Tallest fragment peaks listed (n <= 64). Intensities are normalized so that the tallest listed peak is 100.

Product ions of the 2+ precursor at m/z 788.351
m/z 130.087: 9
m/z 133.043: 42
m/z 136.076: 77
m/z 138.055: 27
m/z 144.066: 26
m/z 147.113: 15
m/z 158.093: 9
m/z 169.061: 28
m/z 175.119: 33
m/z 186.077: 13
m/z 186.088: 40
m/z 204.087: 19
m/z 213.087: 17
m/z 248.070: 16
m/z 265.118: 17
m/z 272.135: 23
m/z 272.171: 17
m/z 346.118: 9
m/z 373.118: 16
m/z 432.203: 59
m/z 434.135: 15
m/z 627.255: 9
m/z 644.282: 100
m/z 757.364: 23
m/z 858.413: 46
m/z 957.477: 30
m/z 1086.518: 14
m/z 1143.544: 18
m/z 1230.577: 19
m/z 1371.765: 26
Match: GQC[Carbamidomethyl]SGEVTLPDC[Carbamidomethyl]PR (99%)
Chemical formula: C62H102N20O24S2; Theoretical neutral mass: 1574.6817 Da; Intensity explained: 69%; Bond coverage: 11 of 13; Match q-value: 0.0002; Source protein: Afamin (AFM, F7B3I5); Position in protein: 75-88; Organism: Equus caballus; Residues the ladder does not order: G1-Q2, P10-D11
Fragment annotation:
y1 175.119
y2 272.171
y3 432.203
y5 644.282
y6 757.364
y7 858.413
y8 957.477
y9 1086.518
y10 1143.544
y11 1230.577
b2 186.088
b3 346.118
y5-NH3 627.255
b2-NH3 169.061
a2 158.093
internal PD 213.087
internal C[Carbamidomethyl]S 248.070
internal PDC[Carbamidomethyl] 373.118
internal C[Carbamidomethyl]SGE 434.135
immonium C(cam) 133.043

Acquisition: Sample origin: Equus caballus. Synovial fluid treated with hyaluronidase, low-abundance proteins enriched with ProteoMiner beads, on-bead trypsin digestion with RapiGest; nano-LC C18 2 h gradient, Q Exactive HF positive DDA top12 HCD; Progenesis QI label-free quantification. Digestion of the proteins employed trypsin.